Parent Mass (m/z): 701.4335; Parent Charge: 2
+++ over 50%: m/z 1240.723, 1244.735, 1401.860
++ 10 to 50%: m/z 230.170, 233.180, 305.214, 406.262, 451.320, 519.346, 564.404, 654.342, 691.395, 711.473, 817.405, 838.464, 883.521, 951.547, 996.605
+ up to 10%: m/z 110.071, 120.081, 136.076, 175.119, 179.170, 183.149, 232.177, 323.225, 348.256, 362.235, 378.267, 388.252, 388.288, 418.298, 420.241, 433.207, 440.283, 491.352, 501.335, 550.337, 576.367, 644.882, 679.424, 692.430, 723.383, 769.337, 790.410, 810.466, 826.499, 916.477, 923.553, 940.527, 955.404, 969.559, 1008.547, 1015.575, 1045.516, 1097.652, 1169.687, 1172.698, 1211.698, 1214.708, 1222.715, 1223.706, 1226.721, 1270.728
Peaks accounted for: y1 +K[+304.2071] (451.320), y2 +I (564.404), y3 +F (711.473), y4 +D (826.499), y5 +G (883.521), y6 +L (996.605), b1 +[+304.2071]-T (406.262), b2 +L (519.346), b3 +G (576.367), b4 +D (691.395), b5 +F (838.464), b6 +I (951.547), b2-H2O (501.335), a1 (378.267), a2 (491.352), a5 (810.466), a6 (923.553), precursor-H2O++ (692.430), precursor (1401.860), int LGDF (433.207), immonium F (120.081), tag ion (305.214)
Best candidate: [+304.2071]-TLGDFIK[+304.2071] - more likely than not; alternatively [+304.2071]-TIGDFLK[+304.2071] - less likely
Mass alone cannot separate the I and L versions.
Precursor neutral mass: 1400.852 Da

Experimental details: The sample was prepared from Rattus norvegicus. Conditions of this sample: material: hippocampus; time: aged (70 weeks old at start); tmt mix: ethanol gavage and water gavage rats; fraction: 12. Protease: trypsin. Acquisition was done on Q Exactive HF.